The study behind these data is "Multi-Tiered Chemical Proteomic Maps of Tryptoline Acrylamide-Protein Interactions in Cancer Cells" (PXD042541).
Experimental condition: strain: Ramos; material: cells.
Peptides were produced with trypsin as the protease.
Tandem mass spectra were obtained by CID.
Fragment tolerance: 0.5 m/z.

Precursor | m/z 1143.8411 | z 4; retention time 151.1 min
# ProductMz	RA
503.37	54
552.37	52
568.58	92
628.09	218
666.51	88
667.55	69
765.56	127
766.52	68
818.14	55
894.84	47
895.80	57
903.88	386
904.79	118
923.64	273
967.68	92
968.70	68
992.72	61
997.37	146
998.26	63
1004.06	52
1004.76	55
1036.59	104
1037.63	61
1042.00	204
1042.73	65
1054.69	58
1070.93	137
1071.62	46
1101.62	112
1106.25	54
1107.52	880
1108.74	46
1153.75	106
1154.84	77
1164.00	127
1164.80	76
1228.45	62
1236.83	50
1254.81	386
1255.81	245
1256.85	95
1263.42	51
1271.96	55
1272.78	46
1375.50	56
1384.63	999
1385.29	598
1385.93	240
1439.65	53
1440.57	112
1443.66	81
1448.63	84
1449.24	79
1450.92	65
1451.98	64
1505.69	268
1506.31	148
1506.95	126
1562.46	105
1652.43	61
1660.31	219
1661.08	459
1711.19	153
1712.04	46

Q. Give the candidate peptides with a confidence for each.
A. (tmtpro)-VVYVSDSVTPVLNQPQSEWFGSTLYDQVHPDDVDK(tmtpro)
ID confidence: firm, 99%
Alternative assignments: -

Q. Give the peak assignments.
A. 503.37 (b(2)+), 628.09 (b(9)++), 666.51 (b(3)+), 765.56 (b(4)+), 766.52 (b(4)+ iso1), 818.14 (y(11)++), 903.88 (b(14)++), 967.68 (b(6)+), 992.72 (y(6)+), 997.37 (y(15)++), 1004.06 (y(23)+++), 1036.59 (b(7)-H2O+), 1037.63 (b(7)-H2O+ iso1), 1042.00 (y(24)+++), 1054.69 (b(7)+), 1070.93 (y(16)++), 1153.75 (b(8)+), 1154.84 (b(8)+ iso1), 1164.00 (y(17)++), 1236.83 (b(9)-H2O+), 1254.81 (b(9)+), 1255.81 (b(9)+ iso1), 1271.96 (y(19)++), 1384.63 (y(21)++), 1448.63 (y(22)++), 1450.92 (b(11)+), 1451.98 (b(11)+ iso1), 1505.69 (y(23)++), 1660.31 (y(26)++), 1661.08 (b(13)-NH3+)